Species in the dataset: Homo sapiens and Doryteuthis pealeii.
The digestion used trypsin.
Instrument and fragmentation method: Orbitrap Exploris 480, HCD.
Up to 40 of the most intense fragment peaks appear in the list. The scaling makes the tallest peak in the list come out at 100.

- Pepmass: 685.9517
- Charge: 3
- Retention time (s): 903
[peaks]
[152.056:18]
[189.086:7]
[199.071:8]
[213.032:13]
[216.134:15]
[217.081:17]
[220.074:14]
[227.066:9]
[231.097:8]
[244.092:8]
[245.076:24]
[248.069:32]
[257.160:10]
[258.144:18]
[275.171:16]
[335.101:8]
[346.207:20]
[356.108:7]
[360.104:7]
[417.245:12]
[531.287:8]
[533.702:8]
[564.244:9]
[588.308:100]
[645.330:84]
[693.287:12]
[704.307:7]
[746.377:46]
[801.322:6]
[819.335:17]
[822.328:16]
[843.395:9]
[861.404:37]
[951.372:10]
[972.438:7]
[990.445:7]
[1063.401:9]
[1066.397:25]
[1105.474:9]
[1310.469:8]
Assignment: SC[Carbamidomethyl]SKTEEEDEDTGGNAAQK
Estimated confidence: confident, 99%
Modified residues: carbamidomethylation on C2; Chemical formula: C78H126N24O39S; Precursor error: -0.1 ppm; Intensity explained: 88%; Backbone bonds with an ion: 15 of 18; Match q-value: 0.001; Protein: Kinesin heavy chain (P21613); Position in protein: 812-830; Order not shown by the fragments: S1-C2, K4-T5, Q18-K19
Peak assignments: y6 (588.308), y7 (645.330), y8 (746.377), y9 (861.404), b2 (248.069), b9 (1066.397), internal-ED (245.076), y3 (346.207), y2-NH3 (258.144), internal-DT (217.081), b7 (822.328), y2 (275.171), internal-SK (216.134), a2 (220.074), y4 (417.245), b6 (693.287), y2-H2O (257.160), b8 (951.372), b5 (564.244), y9-H2O (843.395), internal-ED-H2O (227.066), y11 (1105.474), y5 (531.287), internal-DT-H2O (199.071), b9++ (533.702), b11 (1310.469), internal-TE (231.097), b3 (335.101), y10 (990.445), y10-H2O (972.438), internal-DT-CO (189.086), internal-DED (360.104)